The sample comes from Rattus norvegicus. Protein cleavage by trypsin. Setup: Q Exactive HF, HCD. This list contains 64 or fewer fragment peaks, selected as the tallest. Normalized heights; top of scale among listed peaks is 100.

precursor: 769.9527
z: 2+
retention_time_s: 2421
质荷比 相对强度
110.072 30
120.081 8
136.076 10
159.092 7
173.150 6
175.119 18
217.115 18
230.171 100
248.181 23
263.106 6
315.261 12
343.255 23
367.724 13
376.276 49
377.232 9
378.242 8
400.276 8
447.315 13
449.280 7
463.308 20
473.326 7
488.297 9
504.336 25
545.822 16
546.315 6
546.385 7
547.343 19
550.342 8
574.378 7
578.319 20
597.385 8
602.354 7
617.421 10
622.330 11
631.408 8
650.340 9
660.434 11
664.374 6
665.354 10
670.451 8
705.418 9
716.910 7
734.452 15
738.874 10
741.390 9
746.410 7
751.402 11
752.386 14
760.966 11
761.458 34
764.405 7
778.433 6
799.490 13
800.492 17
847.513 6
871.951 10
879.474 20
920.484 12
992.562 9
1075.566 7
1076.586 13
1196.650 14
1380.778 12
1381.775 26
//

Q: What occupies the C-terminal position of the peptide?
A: The residue is lysine (K).

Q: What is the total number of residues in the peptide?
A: Number of residues: 10.

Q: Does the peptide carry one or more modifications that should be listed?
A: Yes, it bears a TMT 6/10/11-plex tag on the N-terminus and a TMT 6/10/11-plex tag on K10.

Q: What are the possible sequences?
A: (+229.16)-LGFITNNSSK(+229.16)
Probability correct: 99%

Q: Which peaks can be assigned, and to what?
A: 230.171: cleaved tag | 376.276: y1 | 343.255: b1 | 879.474: y6 | 463.308: y2 | 547.343: b3 | 1196.650: y9 | 1076.586: b8 | 315.261: a1 | 660.434: b4 | 992.562: y7 | 550.342: y3 | 120.081: imm. F | 400.276: b2 | 664.374: y4 | 778.433: y5